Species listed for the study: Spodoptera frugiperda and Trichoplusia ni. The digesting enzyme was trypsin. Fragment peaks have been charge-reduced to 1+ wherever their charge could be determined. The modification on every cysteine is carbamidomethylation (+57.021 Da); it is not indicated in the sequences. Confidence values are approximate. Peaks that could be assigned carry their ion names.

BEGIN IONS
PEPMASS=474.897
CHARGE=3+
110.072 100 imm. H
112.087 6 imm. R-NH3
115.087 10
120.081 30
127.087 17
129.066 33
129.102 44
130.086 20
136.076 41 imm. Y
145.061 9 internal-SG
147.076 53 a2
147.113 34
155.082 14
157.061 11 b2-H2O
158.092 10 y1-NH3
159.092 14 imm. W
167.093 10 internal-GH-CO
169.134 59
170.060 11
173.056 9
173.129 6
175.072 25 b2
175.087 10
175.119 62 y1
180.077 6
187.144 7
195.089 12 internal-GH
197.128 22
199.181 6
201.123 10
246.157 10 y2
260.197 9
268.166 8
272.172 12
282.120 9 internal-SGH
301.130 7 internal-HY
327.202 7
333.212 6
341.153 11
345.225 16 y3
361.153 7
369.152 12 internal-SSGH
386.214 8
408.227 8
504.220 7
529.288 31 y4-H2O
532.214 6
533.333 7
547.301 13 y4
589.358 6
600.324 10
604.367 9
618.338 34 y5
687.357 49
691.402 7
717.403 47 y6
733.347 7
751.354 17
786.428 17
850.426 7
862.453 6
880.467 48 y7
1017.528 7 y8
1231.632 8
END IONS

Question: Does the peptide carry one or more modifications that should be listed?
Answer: Yes, as follows: oxidation on W10.

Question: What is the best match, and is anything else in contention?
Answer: SSSSGHYVAW[+15.9949]VAR (confidence 0.90)

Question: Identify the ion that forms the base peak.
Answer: The identity of the m/z 110.072 peak is imm. H: the immonium ion of histidine.